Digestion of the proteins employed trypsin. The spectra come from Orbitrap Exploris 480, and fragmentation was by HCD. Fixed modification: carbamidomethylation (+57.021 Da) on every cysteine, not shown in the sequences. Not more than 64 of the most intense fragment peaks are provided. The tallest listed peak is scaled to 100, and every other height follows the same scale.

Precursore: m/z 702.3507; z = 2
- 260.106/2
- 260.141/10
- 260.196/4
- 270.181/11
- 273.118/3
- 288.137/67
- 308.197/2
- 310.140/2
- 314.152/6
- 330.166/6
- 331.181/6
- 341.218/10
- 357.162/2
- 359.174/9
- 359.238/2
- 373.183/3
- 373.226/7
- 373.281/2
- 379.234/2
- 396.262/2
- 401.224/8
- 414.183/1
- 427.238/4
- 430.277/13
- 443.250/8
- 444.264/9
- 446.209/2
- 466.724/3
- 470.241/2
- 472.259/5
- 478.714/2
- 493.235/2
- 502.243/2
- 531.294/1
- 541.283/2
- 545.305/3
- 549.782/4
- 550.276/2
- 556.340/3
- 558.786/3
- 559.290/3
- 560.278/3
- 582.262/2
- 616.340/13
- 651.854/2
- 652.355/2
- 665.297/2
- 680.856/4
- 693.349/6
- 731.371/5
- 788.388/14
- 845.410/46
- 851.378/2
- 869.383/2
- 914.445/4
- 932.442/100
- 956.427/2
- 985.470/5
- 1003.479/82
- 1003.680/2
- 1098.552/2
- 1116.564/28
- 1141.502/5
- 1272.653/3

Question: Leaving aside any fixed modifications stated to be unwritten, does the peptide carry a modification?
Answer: No reportable modification.

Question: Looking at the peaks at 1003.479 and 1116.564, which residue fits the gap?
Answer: A gap of 113.085 fits leucine or isoleucine (L/I), residue mass 113.084.

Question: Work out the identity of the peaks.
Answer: 260.141 = a3+, 270.181 = internal GVL, 273.118 = internal ASGG, 288.137 = b3+, 341.218 = internal GVLA, 359.238 = y3+, 373.226 = a4+, 401.224 = b4+, 430.277 = y4+, 444.264 = a5+, 466.724 = y10++, 472.259 = b5+, 493.235 = y11-H2O++, 502.243 = y11++, 531.294 = a6+, 541.283 = b6-H2O+, 545.305 = y5+, 549.782 = y12-H2O++, 550.276 = y12-NH3++, 558.786 = y12++, 559.290 = b6+, 616.340 = y6+, 693.349 = prec-H2O++, 731.371 = y7+, 788.388 = y8+, 845.410 = y9+, 932.442 = y10+, 985.470 = y11-H2O+, 1003.479 = y11+, 1098.552 = y12-H2O+, 1116.564 = y12+, 1272.653 = y14+

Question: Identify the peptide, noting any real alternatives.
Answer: MGVLASGGDADALAR
Reliability: almost certain, 99%
Other possibilities: nothing close

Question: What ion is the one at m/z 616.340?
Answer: The ion y6+ accounts for m/z 616.340: the last 6 residues (ADALAR), charge 1+.

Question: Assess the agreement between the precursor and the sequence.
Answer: The computed m/z is 702.3510; the error is therefore -0.4 ppm.

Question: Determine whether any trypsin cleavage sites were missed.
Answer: None.